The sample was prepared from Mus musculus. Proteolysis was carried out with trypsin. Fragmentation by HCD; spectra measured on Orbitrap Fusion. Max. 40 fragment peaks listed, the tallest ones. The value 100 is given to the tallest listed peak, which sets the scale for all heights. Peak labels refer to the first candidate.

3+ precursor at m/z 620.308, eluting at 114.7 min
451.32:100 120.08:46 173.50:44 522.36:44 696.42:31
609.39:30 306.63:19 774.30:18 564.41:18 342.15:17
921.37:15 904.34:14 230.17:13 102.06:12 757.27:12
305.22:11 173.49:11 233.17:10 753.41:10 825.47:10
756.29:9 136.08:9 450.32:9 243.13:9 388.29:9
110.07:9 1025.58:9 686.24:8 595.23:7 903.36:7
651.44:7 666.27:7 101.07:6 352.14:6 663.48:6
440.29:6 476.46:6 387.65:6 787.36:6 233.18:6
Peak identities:
- 451.32: y1 +K(+304.21)
- 522.36: y2 +A
- 609.39: y3 +S
- 696.42: y4 +S
- 825.47: y5 +E
- 774.30: b6
- 921.37: b7 +F
- 686.24: b5-NH3
- 756.29: b6-H2O
- 757.27: b6-NH3
- 903.36: b7-H2O
- 904.34: b7-NH3
- 101.07: a1
- 243.13: internal LE
- 102.06: imm. E
- 120.08: imm. F
- 305.22: intact tag
ID: QWNNC(+57.02)AFLESSAK(+304.21) (very high, 99%)
Elemental formula: C75[13C]7H124N20[15N]2O25S | Backbone bonds with an ion: 7 of 12 | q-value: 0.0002 | Source protein: Ras-related protein Rap-1b (Rap1b, Q99JI6) | Residues: 137-149 | Residues the ladder does not order: Q1-A6